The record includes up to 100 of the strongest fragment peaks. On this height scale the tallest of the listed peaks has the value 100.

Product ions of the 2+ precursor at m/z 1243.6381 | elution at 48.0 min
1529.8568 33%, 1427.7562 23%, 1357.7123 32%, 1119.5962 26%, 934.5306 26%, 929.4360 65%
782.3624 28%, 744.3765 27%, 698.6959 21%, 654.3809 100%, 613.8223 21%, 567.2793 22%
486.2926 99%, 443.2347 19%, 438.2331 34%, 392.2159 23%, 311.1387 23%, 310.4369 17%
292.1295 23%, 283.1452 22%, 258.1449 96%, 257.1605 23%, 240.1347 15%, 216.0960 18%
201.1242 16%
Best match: QRFPSQSQATLLSIFSQEYQK 90%
Formula: C111H172N30O35 | Matched intensity: 47% | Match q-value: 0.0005 | Source protein: CDAN1-interacting nuclease 1 (CDIN1, Q9Y2V0) | Residues: 30-50 | Measured neutral mass: 2485.262 Da | Stretches of unproven order: Q1-Q6, S7-L12, S13-I14, S16-Q17, Y19-K21
Fragment annotation: 201.12 -> int LS, 216.10 -> int SQ, 257.16 -> y2-H2O, 258.14 -> y2-NH3, 292.13 -> int YQ, 438.23 -> y3, 567.28 -> y4, 613.82 -> b11-H2O++, 744.38 -> b6, 782.36 -> y6, 929.44 -> y7, 1357.71 -> b12

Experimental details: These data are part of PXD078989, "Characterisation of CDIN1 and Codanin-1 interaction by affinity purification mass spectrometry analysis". Organism: Homo sapiens. Experimental condition: strain: HUDEP-2. The sample was digested using trypsin. Instrument: Q Exactive; fragmentation: HCD.